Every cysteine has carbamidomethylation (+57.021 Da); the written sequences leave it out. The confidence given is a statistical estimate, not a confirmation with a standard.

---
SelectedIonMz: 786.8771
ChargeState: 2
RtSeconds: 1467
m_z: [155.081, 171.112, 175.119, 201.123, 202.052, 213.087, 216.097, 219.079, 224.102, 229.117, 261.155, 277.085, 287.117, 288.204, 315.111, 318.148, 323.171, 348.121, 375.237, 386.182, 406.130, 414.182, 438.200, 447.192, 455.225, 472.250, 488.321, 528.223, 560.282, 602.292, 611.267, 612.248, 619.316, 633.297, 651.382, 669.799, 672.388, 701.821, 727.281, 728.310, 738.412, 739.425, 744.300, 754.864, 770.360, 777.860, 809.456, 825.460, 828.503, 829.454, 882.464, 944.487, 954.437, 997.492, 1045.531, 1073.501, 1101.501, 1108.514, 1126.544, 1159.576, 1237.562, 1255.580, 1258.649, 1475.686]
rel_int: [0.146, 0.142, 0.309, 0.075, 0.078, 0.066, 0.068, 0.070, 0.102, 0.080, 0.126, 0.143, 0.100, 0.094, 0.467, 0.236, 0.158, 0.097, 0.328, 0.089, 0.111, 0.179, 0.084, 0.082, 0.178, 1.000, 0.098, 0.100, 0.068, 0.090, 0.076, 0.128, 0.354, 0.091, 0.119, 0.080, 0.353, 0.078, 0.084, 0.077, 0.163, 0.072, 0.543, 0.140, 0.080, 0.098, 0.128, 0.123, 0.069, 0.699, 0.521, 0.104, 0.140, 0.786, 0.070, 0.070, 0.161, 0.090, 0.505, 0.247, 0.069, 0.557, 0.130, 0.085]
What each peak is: 155.081 -> b2, 213.087 -> internal DP, 216.097 -> internal NT, 261.155 -> y2, 287.117 -> a3, 315.111 -> b3, 386.182 -> a4, 414.182 -> b4, 455.225 -> y4-NH3, 472.250 -> y4, 528.223 -> b5, 602.292 -> y5-NH3, 611.267 -> b6-H2O, 612.248 -> b6-NH3, 619.316 -> y5, 727.281 -> b7-NH3, 744.300 -> b7, 777.860 -> precursor-H2O 2+, 829.454 -> y7, 944.487 -> y8, 954.437 -> b9, 1045.531 -> y9, 1073.501 -> a10, 1101.501 -> b10, 1159.576 -> y10, 1258.649 -> y11, 1475.686 -> y13
Rank 1: PGCVNTDPIFPNNK, 0.99
Elemental formula: C68H105N19O22S; Intensity explained: 46%; Cleavages seen: 10 of 13; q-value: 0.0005; Residues whose order the peaks leave open: P8-I9, P11-N12, N13-K14

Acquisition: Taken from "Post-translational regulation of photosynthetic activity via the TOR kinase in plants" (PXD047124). Source species: Nicotiana benthamiana. Recorded for this sample: material: leaf; treatment: biotin labelling; time: 30 min; extract: streptavidin enrichment of biotinylated proteins. The protease used was trypsin. Fragment spectra were generated by HCD and measured on Q Exactive.